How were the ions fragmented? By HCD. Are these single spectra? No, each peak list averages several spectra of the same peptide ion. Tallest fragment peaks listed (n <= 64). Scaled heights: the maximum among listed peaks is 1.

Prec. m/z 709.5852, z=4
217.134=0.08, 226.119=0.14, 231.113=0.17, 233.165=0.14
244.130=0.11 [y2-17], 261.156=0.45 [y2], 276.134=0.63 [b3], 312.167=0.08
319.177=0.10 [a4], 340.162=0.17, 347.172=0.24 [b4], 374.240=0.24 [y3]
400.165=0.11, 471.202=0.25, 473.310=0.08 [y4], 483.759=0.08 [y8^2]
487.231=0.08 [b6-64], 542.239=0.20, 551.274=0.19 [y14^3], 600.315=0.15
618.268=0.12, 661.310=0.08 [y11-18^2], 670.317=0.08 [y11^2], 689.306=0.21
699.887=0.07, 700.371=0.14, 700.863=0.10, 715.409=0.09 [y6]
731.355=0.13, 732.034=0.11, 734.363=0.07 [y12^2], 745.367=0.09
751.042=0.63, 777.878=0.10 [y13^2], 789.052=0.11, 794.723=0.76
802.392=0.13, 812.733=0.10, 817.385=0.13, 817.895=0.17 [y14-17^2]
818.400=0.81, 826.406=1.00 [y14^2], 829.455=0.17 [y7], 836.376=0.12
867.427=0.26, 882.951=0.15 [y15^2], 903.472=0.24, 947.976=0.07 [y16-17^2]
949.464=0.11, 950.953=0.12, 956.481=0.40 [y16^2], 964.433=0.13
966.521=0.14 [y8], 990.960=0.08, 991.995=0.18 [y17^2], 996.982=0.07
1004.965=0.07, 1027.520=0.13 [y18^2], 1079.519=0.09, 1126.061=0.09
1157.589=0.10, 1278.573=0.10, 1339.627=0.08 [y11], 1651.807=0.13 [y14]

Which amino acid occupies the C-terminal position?
Lysine, written K.

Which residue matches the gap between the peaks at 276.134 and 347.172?
The observed gap, 71.038, agrees with the residue mass of alanine (A), 71.037.

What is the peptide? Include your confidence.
{"GAFAM[+15.9949]GGM[+43.0058]AAFIPSKDEEHNNQVLNK": "99%"}

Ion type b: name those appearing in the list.
b3 and b4.